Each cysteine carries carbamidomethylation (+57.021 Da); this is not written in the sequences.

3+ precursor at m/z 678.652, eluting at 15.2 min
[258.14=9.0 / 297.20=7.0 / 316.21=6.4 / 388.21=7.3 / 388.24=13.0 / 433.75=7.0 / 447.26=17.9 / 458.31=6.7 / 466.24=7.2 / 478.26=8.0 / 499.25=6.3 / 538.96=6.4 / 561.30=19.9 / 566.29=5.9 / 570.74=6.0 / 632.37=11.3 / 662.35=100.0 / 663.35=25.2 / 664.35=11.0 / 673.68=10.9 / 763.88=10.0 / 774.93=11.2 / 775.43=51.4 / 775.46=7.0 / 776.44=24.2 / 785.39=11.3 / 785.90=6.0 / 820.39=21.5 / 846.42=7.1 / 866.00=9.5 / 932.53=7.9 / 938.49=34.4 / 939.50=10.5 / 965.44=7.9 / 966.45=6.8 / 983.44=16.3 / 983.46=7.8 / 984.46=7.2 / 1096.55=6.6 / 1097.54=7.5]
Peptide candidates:
1. AVATAM[Oxidation]N[Deamidated]GSYLYITNDQGK [high, 90%]
Matched intensity: 62%
Bonds covered: 8 of 18
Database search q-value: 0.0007
Protein's organism: Saccharomyces cerevisiae
Assignments: 388.24 = y7(2+), 447.26 = y4, 561.30 = y5 or b6, 662.35 = y6, 663.35 = y6 isotope, 775.43 = y7, 785.39 = b15-18(2+), 820.39 = b9, 846.42 = y15(2+), 932.53 = y17(2+), 938.49 = y8, 939.50 = y8 isotope, 965.44 = b10-18, 983.44 = b10, 1096.55 = b11

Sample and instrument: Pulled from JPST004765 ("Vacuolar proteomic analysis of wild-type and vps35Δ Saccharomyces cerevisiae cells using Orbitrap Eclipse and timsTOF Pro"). Taxonomy: Saccharomyces cerevisiae. The sample: strain: BY4741; material: isolated vacuoles; genotype: vps35 deletion; time: stationary phase. The enzyme used for digestion was trypsin. Fragments were measured at unit resolution, so match them within 0.5 m/z.